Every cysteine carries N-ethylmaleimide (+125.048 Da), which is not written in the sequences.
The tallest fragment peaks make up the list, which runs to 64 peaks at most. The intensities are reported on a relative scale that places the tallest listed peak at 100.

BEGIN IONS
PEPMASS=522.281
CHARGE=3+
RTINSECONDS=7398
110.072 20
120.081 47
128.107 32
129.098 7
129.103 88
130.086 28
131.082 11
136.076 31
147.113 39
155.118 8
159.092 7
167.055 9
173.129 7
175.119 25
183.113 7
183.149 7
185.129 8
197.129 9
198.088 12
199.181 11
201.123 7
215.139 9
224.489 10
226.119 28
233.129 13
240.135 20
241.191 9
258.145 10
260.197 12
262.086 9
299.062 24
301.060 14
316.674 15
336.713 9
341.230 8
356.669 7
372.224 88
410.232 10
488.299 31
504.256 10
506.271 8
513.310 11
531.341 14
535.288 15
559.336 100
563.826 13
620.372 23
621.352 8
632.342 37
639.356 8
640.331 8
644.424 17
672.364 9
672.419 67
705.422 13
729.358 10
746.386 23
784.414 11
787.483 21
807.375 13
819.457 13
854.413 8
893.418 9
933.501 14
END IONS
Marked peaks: 147.113: y1; 372.224: y3; 535.288: y4; 632.342: y5; 316.674: y5^2; 746.386: y6; 893.418: y7; 341.230: b3; 488.299: b4; 559.336: b5; 672.419: b6; 336.713: b6^2; 819.457: b7; 410.232: b7^2; 933.501: b8; 129.103: y1-H2O; 130.086: y1-NH3; 258.145: y2-NH3; 729.358: y6-NH3; 531.341: a5; 644.424: a6; 185.129: internal-AL; 226.119: internal-PQ; 262.086: internal-M(ox)N; 120.081: immonium F; 136.076: immonium Y
Putative peptide: RALFALM(ox)NPYPQK, 99%
Bonds covered: 9 of 12 | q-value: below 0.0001 | From protein: Hypoxia up-regulated protein 1 (Grp170, O46067) | Measured neutral mass: 1563.821 Da | Residues the ladder does not order: R1-L3, P11-Q12

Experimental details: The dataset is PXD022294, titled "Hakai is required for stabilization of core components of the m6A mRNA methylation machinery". Taxonomy: Drosophila melanogaster. Recorded for this sample: strain: S2R+; material: cells; genotype: control knockdown (lacZ dsRNA). Digestion of the proteins employed trypsin. Instrument = Q Exactive Plus; fragmentation = HCD.